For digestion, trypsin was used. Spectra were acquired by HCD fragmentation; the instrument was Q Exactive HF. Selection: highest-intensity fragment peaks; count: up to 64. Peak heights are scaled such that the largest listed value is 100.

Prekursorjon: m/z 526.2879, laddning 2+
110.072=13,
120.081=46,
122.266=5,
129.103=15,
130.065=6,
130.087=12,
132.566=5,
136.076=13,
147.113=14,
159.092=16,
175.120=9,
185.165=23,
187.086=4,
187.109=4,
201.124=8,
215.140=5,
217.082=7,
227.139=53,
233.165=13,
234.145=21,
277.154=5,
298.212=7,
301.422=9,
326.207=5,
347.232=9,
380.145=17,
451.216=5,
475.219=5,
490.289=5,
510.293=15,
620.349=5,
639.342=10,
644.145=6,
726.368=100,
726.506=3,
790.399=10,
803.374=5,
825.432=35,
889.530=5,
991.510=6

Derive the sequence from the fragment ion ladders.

The neutral mass is 1050.561 Da for the 2+ precursor at m/z 526.2879.

The y series is read from the C-terminus and starts from water plus a proton (19.018):
y1 147.113: +128.095 = K
y2 234.145: +87.032 = S
y3 347.232: +113.087 = L/I
y4 510.293: +163.061 = Y
y5 639.342: +129.049 = E
y6 726.368: +87.026 = S
y7 825.432: +99.064 = V
From the last y ion to the whole peptide (MH+): 226.14 = a gap, left open

b-ion series, N-terminus onward, starting at 1.007 (a proton):
b(n) 227.139: +226.132 = a gap, left open
b(n) 326.207: +99.068 = V

Reading, N- to C-terminus: <226.132>VSEYLSK (unresolved stretches are given as masses). Leu and Ile weigh the same, so both are written L.

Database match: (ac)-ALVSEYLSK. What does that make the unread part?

The gap of 226.132 is (ac)-AL, calculated 226.132.
Total: 1050.560 Da calculated, 1050.561 Da from the precursor.

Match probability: 0.99
Peak identities:
mz,ion
129.103,y_1-H2O
130.087,y_1-NH3
136.076,immonium Y
147.113,y_1
187.109,internal VS
201.124,internal LS
217.082,internal SE
227.139,b_2
234.145,y_2
277.154,internal YL
298.212,a_3
326.207,b_3
347.232,y_3
380.145,internal SEY
510.293,y_4
639.342,y_5
726.368,y_6
825.432,y_7